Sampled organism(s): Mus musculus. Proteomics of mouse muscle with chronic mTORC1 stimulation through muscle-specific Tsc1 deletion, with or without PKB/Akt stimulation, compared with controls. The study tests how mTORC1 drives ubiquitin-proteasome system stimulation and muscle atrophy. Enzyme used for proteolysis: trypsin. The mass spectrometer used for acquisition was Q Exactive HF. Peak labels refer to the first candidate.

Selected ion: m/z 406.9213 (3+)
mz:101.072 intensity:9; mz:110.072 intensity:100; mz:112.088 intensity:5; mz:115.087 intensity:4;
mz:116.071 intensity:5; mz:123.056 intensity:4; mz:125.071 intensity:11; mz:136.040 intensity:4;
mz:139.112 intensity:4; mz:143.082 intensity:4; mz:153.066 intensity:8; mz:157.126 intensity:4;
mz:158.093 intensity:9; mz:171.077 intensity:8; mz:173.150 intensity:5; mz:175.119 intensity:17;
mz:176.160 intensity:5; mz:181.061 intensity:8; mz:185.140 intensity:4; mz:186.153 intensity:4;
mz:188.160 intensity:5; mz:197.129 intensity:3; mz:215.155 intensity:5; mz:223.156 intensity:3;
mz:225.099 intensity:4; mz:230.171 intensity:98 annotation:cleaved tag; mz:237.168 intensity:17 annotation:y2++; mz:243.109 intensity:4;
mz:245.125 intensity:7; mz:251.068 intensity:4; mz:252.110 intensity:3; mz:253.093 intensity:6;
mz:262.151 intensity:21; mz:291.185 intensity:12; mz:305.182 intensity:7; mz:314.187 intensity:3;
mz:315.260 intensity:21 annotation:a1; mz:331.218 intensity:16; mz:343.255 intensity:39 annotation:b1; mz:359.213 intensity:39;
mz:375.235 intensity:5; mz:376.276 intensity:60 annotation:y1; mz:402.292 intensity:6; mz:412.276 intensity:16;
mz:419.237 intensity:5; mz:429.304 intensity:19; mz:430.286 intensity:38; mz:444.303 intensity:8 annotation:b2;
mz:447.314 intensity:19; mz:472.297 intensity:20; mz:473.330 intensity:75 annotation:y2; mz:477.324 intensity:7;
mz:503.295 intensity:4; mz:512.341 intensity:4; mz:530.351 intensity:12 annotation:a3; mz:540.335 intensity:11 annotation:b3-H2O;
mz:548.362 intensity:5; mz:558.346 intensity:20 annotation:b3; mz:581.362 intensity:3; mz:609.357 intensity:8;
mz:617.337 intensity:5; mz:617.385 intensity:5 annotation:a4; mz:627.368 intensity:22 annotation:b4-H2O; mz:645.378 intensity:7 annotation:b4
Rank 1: [TMT6plex]-LTNSTPK[TMT6plex]
Probability correct: 90%
PTMs: a TMT 6/10/11-plex tag on the N-terminus and a TMT 6/10/11-plex tag on K7
Error: +2.9 ppm
Backbone bonds with an ion: 6 of 6
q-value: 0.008
Observed mass: 1217.742 Da
Order not fixed by the main ion series: none